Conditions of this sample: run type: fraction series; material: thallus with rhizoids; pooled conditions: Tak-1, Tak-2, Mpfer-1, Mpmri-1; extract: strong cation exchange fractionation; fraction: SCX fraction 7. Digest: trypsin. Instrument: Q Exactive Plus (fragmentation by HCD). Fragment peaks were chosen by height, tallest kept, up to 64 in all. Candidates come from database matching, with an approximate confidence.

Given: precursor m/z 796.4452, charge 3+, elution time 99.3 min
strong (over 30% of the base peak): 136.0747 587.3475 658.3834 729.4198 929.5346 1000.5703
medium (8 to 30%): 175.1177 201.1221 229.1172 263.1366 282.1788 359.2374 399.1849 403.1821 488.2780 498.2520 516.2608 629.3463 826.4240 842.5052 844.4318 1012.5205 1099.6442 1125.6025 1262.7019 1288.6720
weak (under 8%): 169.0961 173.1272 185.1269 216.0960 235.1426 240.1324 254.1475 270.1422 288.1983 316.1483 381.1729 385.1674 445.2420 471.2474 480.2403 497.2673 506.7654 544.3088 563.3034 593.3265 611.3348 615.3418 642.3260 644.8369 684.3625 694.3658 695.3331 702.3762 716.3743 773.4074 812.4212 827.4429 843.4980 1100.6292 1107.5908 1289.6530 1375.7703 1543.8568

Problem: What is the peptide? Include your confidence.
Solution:
  LDSTVISQPAIYVASLAAVEALR - very strong

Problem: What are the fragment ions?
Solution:
175.1177 → y1+
288.1983 → y2+
359.2374 → y3+
488.2780 → y4+
587.3475 → y5+
658.3834 → y6+
729.4198 → y7+
842.5052 → y8+
929.5346 → y9+
1000.5703 → y10+
1099.6442 → y11+
1262.7019 → y12+
1375.7703 → y13+
1543.8568 → y15+
229.1172 → b2+
316.1483 → b3+
516.2608 → b5+
629.3463 → b6+
716.3743 → b7+
844.4318 → b8+
1012.5205 → b10+
1125.6025 → b11+
1288.6720 → b12+
471.2474 → y4-NH3+
399.1849 → b4-H2O+
498.2520 → b5-H2O+
611.3348 → b6-H2O+
826.4240 → b8-H2O+
1107.5908 → b11-H2O+
201.1221 → a2+
169.0961 → int(PA)
185.1269 → int(AI)
216.0960 → int(SQ)
235.1426 → int(YV-CO)
263.1366 → int(YV)
282.1788 → int(PAI)
403.1821 → int(DSTV)
445.2420 → int(PAIY)
544.3088 → int(PAIYV)
615.3418 → int(PAIYVA)
136.0747 → Y immonium

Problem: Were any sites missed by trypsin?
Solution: Zero missed sites.